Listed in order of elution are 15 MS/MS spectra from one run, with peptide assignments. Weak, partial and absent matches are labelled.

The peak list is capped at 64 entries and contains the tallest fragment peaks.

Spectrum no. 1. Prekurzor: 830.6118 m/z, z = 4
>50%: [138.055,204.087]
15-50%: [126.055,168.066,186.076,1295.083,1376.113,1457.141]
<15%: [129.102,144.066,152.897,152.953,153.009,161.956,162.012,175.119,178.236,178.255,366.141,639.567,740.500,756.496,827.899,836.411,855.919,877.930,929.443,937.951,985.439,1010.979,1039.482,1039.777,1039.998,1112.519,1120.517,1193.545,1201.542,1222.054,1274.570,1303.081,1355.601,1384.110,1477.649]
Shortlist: no reliable match
Measured neutral mass: 3318.418 Da

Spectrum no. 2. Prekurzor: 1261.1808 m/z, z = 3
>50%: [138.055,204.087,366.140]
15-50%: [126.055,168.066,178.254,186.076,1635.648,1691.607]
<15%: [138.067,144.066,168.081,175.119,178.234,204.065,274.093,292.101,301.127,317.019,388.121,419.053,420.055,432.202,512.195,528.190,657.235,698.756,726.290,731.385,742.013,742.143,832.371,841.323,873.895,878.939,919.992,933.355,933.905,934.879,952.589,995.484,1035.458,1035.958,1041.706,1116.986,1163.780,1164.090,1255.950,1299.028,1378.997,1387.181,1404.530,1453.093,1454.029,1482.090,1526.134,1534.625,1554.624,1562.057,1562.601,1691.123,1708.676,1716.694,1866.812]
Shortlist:
#1 HYTNSSQDVTVPC(cam)R, glycosylated (about 2118 Da of glycan, composition uncertain) (90%)
Measured neutral mass: 3780.521 Da
Assignments: 138.06 = HexNAc fragment | 204.09 = HexNAc | 366.14 = HexHexNAc | 168.07 = HexNAc-2H2O | 186.08 = HexNAc-H2O | 432.20 = y3 | 144.07 = HexNAc fragment | 933.91 = Y1 2+ | 1866.81 = Y1 | 1035.96 = Y2 2+ isotope | 512.20 = HexHexNAcFuc | 731.39 = y6 | 832.37 = Y0 2+ | 528.19 = Hex2HexNAc | 168.08 = y2 2+ | 933.36 = b8 | 175.12 = y1 | 1035.46 = Y2 2+ | 301.13 = b2

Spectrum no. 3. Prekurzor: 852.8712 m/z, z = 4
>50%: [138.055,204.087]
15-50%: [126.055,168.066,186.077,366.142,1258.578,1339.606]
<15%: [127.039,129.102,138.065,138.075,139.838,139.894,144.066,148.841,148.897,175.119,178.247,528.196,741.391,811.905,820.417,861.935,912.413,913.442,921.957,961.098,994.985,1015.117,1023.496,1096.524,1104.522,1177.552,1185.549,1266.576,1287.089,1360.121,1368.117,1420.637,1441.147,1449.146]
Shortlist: no confident match
Measured neutral mass: 3407.456 Da

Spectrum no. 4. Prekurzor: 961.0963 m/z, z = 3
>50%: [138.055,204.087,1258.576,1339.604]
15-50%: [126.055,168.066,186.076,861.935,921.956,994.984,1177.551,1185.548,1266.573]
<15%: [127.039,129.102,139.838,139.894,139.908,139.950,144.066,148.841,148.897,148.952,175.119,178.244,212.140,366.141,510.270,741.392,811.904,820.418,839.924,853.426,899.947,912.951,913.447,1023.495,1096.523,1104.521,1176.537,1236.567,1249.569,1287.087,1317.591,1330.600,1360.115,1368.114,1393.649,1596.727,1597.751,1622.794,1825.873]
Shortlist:
#1 TKPREEQFN(HexNAc3Hex3Fuc1)STFR (90%)
Precursor mass error: +0.4 ppm
Bonds covered: 3 of 12
Measured neutral mass: 2880.267 Da
Assignments: 204.09 = HexNAc | 138.06 = HexNAc fragment | 1185.55 = Y4 2+ | 994.98 = Y1+Fuc 2+ | 168.07 = HexNAc-2H2O | 186.08 = HexNAc-H2O | 1266.57 = Y5 2+ | 921.96 = Y1 2+ | 1104.52 = Y3 2+ | 144.07 = HexNAc fragment | 1096.52 = Y2+Fuc 2+ | 366.14 = HexHexNAc | 1023.50 = Y2 2+ | 175.12 = y1 | 820.42 = Y0 2+ | 741.39 = b6 | 1393.65 = y11-NH3 | 510.27 = y4 | 212.14 = b2-H2O

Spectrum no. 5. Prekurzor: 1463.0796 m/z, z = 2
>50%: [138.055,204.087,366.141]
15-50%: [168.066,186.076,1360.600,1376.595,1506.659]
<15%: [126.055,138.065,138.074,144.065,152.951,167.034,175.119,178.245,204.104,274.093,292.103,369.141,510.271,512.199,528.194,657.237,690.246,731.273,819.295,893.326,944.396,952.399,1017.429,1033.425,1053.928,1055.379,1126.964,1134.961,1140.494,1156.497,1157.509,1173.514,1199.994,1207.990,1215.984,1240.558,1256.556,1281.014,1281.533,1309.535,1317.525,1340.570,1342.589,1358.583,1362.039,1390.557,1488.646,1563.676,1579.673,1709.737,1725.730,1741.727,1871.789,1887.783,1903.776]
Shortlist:
#1 EEQYNSTFR carrying about 1752 Da of N-glycan of unsettled composition (90%)
Measured neutral mass: 2924.145 Da
Assignments: 366.14 = HexHexNAc | 138.06 = HexNAc fragment | 204.09 = HexNAc | 168.07 = HexNAc-2H2O | 1376.60 = Y1 | 186.08 = HexNAc-H2O | 657.24 = HexHexNAcNeuAc | 274.09 = NeuAc-H2O | 1579.67 = Y2 | 1903.78 = Y4 | 528.19 = Hex2HexNAc | 292.10 = NeuAc | 1741.73 = Y3 | 144.07 = HexNAc fragment | 1173.51 = Y0 | 952.40 = Y4 2+ | 175.12 = y1 | 1033.43 = Y5 2+ | 369.14 = b3-H2O | 510.27 = y4

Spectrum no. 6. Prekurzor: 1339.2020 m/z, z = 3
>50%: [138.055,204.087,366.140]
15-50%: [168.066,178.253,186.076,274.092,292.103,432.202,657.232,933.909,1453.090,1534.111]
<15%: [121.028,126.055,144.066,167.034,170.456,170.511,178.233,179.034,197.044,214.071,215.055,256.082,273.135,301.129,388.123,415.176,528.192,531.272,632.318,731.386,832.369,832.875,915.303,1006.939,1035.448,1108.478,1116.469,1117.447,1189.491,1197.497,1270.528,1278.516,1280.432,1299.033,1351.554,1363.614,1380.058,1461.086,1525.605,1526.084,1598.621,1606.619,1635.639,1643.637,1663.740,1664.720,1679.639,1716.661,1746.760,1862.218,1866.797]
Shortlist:
#1 HYTN(HexNAc4Hex5Fuc1NeuAc2)SSQDVTVPC(cam)R with an M+1 precursor (90%)
Bonds covered: 5 of 13
Measured neutral mass: 4014.584 Da (M+1 peak)
Assignments: 138.06 = HexNAc fragment | 204.09 = HexNAc | 366.14 = HexHexNAc | 168.07 = HexNAc-2H2O | 274.09 = NeuAc-H2O | 657.23 = HexHexNAcNeuAc | 186.08 = HexNAc-H2O | 933.91 = Y1 2+ | 432.20 = y3 | 292.10 = NeuAc | 731.39 = y6 | 1006.94 = Y1+Fuc 2+ | 144.07 = HexNAc fragment | 1035.45 = Y2 2+ | 301.13 = b2 | 273.14 = a2 | 528.19 = Hex2HexNAc | 1663.74 = Y0 | 632.32 = y5 | 1108.48 = Y2+Fuc 2+ | 531.27 = y4 | 415.18 = y3-NH3

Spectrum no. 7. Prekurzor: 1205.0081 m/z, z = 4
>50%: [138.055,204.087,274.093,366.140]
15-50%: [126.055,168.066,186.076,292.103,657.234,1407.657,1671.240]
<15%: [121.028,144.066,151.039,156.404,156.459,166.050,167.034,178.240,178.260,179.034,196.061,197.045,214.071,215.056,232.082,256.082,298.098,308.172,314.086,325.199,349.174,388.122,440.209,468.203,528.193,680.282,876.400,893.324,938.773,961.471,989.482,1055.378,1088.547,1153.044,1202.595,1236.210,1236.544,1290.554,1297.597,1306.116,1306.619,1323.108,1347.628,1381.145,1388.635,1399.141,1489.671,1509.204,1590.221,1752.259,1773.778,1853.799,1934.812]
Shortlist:
#1 LGHC(cam)PDPVLVNGEFSSSGPVN(HexNAc4Hex5NeuAc2)VSDK with an M+1 precursor (90%)
Bonds covered: 8 of 24
Measured neutral mass: 4816.003 Da (M+1 peak)
Assignments: 204.09 = HexNAc | 138.06 = HexNAc fragment | 366.14 = HexHexNAc | 274.09 = NeuAc-H2O | 168.07 = HexNAc-2H2O | 1407.66 = Y1 2+ | 657.23 = HexHexNAcNeuAc | 186.08 = HexNAc-H2O | 292.10 = NeuAc | 1671.24 = Y4 2+ | 1752.26 = Y5 2+ | 680.28 = b6 | 144.07 = HexNAc fragment | 1306.62 = Y0 2+ isotope | 1590.22 = Y3 2+ | 1509.20 = Y2 2+ | 468.20 = b4 | 528.19 = Hex2HexNAc | 308.17 = b3 | 876.40 = b8 | 989.48 = b9 | 1306.12 = Y0 2+ | 1088.55 = b10 | 440.21 = a4 | 298.10 = internal HC(cam) | 349.17 = y3 | 1202.60 = b11 | 938.77 = Y1 3+

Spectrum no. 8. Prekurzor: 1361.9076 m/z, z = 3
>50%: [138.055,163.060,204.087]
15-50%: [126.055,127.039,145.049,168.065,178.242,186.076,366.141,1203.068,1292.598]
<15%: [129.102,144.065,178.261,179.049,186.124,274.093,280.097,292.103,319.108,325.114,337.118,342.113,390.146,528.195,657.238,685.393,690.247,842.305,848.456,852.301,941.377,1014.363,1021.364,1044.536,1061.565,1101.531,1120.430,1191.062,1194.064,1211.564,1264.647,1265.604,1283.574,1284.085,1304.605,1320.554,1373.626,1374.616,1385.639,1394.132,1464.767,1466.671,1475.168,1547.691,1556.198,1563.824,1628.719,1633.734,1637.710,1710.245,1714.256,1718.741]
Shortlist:
#1 STGKPTLYNVSLVM(ox)SDTAGTC(cam)Y plus an N-glycan near 1703 Da; its composition is open (90%)
Measured neutral mass: 4082.701 Da
Assignments: 204.09 = HexNAc | 138.06 = HexNAc fragment | 366.14 = HexHexNAc | 1292.60 = Y1 2+ | 168.07 = HexNAc-2H2O | 186.08 = HexNAc-H2O | 528.20 = Hex2HexNAc | 342.11 = y2 | 848.46 = b8 | 144.07 = HexNAc fragment | 1394.13 = Y2 2+ | 186.12 = internal GK | 1061.57 = b10 | 1556.20 = Y4 2+ | 1475.17 = Y3 2+ | 1021.36 = y9 | 685.39 = b7 | 319.11 = internal GTC(cam) | 1320.55 = y12 | 1191.06 = Y0 2+ | 1120.43 = y10 | 390.15 = internal AGTC(cam) | 1044.54 = b10-NH3

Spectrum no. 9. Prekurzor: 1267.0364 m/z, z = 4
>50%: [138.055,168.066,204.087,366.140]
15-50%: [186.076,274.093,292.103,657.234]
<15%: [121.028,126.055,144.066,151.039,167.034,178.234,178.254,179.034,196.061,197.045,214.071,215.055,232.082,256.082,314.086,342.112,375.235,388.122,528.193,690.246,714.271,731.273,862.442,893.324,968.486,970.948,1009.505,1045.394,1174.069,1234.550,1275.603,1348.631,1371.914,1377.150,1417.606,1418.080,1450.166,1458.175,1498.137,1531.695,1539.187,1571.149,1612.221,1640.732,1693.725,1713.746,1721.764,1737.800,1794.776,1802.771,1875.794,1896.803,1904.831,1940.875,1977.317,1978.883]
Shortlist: unassigned
Measured neutral mass: 5064.116 Da

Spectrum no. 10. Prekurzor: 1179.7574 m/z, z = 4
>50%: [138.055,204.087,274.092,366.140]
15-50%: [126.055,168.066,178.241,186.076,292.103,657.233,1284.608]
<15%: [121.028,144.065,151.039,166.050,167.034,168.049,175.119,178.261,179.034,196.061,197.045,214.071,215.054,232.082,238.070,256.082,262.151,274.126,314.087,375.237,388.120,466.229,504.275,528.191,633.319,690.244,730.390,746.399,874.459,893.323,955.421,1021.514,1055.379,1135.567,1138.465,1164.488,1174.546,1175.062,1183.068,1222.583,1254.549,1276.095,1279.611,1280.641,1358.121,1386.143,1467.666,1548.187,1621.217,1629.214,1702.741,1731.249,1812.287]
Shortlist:
#1 AALAAFNAQNNGSNFQLEEISR with an N-glycan of about 2351 Da, composition not settled (90%)
Measured neutral mass: 4715.000 Da
Assignments: 138.06 = HexNAc fragment | 204.09 = HexNAc | 366.14 = HexHexNAc | 274.09 = NeuAc-H2O | 168.07 = HexNAc-2H2O | 186.08 = HexNAc-H2O | 1284.61 = Y1 2+ | 657.23 = HexHexNAcNeuAc | 292.10 = NeuAc | 528.19 = Hex2HexNAc | 1183.07 = Y0 2+ | 144.07 = HexNAc fragment | 1548.19 = Y4 2+ | 746.40 = y6 | 504.28 = y4 | 633.32 = y5 | 262.15 = y2 | 1279.61 = y11 | 1386.14 = Y2 2+ | 874.46 = y7 | 1021.51 = y8 | 1629.21 = Y5 2+ | 1222.58 = y10 | 1135.57 = y9 | 375.24 = y3 | 175.12 = y1 | 730.39 = b8

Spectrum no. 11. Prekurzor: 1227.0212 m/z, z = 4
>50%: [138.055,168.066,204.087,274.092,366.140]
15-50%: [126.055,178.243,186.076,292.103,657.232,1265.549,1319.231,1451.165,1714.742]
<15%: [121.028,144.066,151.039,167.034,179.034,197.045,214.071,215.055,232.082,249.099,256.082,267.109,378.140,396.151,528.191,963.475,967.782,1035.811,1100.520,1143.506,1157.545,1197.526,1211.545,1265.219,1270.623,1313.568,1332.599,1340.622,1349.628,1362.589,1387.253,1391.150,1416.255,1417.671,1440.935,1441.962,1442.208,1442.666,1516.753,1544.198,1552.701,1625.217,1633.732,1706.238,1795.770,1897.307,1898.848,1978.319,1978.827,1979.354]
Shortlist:
#1 EHEAQSN(HexNAc4Hex5NeuAc2)ASLDVFLGHTNVEELMK with an M+2 precursor (90%)
Bonds covered: 7 of 23
Measured neutral mass: 4904.056 Da (M+2 peak)
Assignments: 138.06 = HexNAc fragment | 204.09 = HexNAc | 366.14 = HexHexNAc | 274.09 = NeuAc-H2O | 168.07 = HexNAc-2H2O | 1451.17 = Y1 2+ | 186.08 = HexNAc-H2O | 657.23 = HexHexNAcNeuAc | 292.10 = NeuAc | 1714.74 = Y4 2+ | 1795.77 = Y5 2+ | 144.07 = HexNAc fragment | 967.78 = Y1 3+ | 1633.73 = Y3 2+ | 1143.51 = Y4 3+ | 1157.55 = y10 | 1349.63 = Y0 2+ | 396.15 = b3 | 267.11 = b2 | 528.19 = Hex2HexNAc | 1552.70 = Y2 2+ | 1197.53 = Y5 3+ | 1516.75 = y13 | 963.48 = y8 | 1100.52 = y9 | 249.10 = b2-H2O | 378.14 = b3-H2O | 1270.62 = y11

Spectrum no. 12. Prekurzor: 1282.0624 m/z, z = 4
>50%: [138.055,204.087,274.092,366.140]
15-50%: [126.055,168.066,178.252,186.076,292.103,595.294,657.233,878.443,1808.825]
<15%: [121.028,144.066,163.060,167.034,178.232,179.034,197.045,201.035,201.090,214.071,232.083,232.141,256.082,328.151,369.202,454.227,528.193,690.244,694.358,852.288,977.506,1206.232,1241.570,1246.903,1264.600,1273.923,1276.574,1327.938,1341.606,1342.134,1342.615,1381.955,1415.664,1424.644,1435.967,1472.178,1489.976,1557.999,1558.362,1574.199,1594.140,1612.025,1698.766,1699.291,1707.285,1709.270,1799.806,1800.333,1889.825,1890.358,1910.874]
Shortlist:
#1 SLGNVNFTVSAEALESQELC(cam)GTEVPSVPEHGR carrying about 1712 Da of N-glycan of unsettled composition (90%)
Measured neutral mass: 5124.220 Da
Assignments: 204.09 = HexNAc | 138.06 = HexNAc fragment | 366.14 = HexHexNAc | 168.07 = HexNAc-2H2O | 1808.83 = Y1 2+ | 878.44 = y8 | 186.08 = HexNAc-H2O | 595.29 = y5 | 1206.23 = Y1 3+ | 1381.96 = Y4 3+ | 528.19 = Hex2HexNAc | 1435.97 = Y5 3+ | 1707.29 = Y0 2+ | 144.07 = HexNAc fragment | 1424.64 = y13 | 1241.57 = y23 2+ | 1273.92 = Y2 3+ | 977.51 = y9 | 1327.94 = Y3 3+ | 1472.18 = y27 2+ | 369.20 = y3 | 694.36 = y6 | 232.14 = y2 | 454.23 = b5-NH3

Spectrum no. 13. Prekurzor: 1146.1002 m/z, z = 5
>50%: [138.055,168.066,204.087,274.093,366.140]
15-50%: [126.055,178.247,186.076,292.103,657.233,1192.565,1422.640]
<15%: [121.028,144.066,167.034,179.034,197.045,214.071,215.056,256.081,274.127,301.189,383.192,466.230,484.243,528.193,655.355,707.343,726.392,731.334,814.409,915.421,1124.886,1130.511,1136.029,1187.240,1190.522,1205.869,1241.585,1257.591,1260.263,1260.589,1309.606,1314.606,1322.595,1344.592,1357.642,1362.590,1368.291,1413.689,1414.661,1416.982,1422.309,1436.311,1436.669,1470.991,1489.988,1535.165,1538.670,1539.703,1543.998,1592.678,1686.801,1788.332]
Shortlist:
#1 FSLLGHASISC(cam)TVENETIGVWRPSPPTC(cam)EK plus an N-glycan near 2353 Da; its composition is open, taking the precursor as the M+1 isotope peak (90%)
Measured neutral mass: 5725.465 Da
Assignments: 138.06 = HexNAc fragment | 204.09 = HexNAc | 366.14 = HexHexNAc | 168.07 = HexNAc-2H2O | 1192.57 = Y1 3+ | 186.08 = HexNAc-H2O | 1422.64 = Y5 3+ isotope | 1368.29 = Y4 3+ | 1260.59 = Y2 3+ isotope | 1788.33 = Y1 2+ | 528.19 = Hex2HexNAc | 144.07 = HexNAc fragment | 731.33 = y6 | 1422.31 = Y5 3+ | 707.34 = y12 2+ | 1124.89 = Y0 3+ | 1413.69 = y12 | 726.39 = b7 | 655.36 = b6 | 1257.59 = y10 | 814.41 = y14 2+ | 1260.26 = Y2 3+ | 915.42 = y8 | 383.19 = internal SPPT | 1686.80 = Y0 2+

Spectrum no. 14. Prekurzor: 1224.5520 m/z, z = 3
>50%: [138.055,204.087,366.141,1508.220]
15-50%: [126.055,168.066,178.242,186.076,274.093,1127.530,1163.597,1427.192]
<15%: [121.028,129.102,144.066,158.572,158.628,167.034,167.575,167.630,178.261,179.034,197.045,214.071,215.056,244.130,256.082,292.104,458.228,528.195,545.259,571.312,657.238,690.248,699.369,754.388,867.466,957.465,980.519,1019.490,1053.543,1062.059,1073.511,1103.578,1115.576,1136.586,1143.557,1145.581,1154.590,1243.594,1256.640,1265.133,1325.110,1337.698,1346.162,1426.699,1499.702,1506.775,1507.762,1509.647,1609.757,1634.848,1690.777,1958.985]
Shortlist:
#1 VDKDLQSLEDILHQVEN(HexNAc3Hex4NeuAc1)K (90%)
Precursor mass error: -0.3 ppm
Bonds covered: 9 of 17
Measured neutral mass: 3670.634 Da
Assignments: 138.06 = HexNAc fragment | 204.09 = HexNAc | 366.14 = HexHexNAc | 1508.22 = Y5 2+ | 168.07 = HexNAc-2H2O | 1427.19 = Y4 2+ | 1163.60 = Y1 2+ | 274.09 = NeuAc-H2O | 186.08 = HexNAc-H2O | 657.24 = HexHexNAcNeuAc | 292.10 = NeuAc | 1062.06 = Y0 2+ | 1346.16 = Y3 2+ | 1265.13 = Y2 2+ | 144.07 = HexNAc fragment | 1958.99 = b17-H2O | 528.20 = Hex2HexNAc | 129.10 = y1-H2O | 1143.56 = b10 | 458.23 = b4 | 1256.64 = b11 | 1506.78 = b13 | 571.31 = b5 | 699.37 = b6 | 754.39 = y6 | 244.13 = y2-NH3 | 867.47 = y7 | 1634.85 = b14 | 1337.70 = y11

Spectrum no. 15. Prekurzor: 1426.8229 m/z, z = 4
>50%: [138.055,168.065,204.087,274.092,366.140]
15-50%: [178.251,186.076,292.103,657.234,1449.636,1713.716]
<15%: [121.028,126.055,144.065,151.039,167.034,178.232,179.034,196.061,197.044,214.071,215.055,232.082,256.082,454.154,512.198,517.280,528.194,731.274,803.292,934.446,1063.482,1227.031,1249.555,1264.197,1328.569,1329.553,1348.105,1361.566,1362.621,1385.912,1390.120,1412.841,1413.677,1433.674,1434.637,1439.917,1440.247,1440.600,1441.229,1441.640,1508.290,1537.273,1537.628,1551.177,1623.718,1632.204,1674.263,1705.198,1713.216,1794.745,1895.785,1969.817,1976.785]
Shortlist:
#1 ELPGVC(cam)N(HexNAc5Hex6Fuc1NeuAc3)ETMMALWEEC(cam)KPC(cam)LK with an M+2 precursor (90%)
Bonds covered: 6 of 21
Measured neutral mass: 5703.262 Da (M+2 peak)
Assignments: 366.14 = HexHexNAc | 204.09 = HexNAc | 138.06 = HexNAc fragment | 274.09 = NeuAc-H2O | 168.07 = HexNAc-2H2O | 657.23 = HexHexNAcNeuAc | 292.10 = NeuAc | 1449.64 = Y1 2+ | 186.08 = HexNAc-H2O | 1713.72 = Y4 2+ isotope | 517.28 = y4 | 1713.22 = Y4 2+ | 144.07 = HexNAc fragment | 528.19 = Hex2HexNAc | 1249.56 = y9 | 1632.20 = Y3 2+ | 1551.18 = Y2 2+ | 512.20 = HexHexNAcFuc | 1227.03 = y20 2+ | 1063.48 = y8 | 1433.67 = y11 | 1348.11 = Y0 2+ | 934.45 = y7

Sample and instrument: The origin of the sample is Homo sapiens. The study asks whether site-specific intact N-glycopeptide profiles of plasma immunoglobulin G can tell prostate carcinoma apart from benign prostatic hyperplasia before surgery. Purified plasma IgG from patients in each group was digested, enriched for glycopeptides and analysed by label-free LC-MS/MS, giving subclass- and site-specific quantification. Recorded for this sample: material: blood plasma, purified IgG; clinical group: prostate carcinoma; extract: HILIC N-glycopeptide enrichment. Digested with trypsin. Fragmentation by HCD; spectra measured on Orbitrap Fusion Lumos.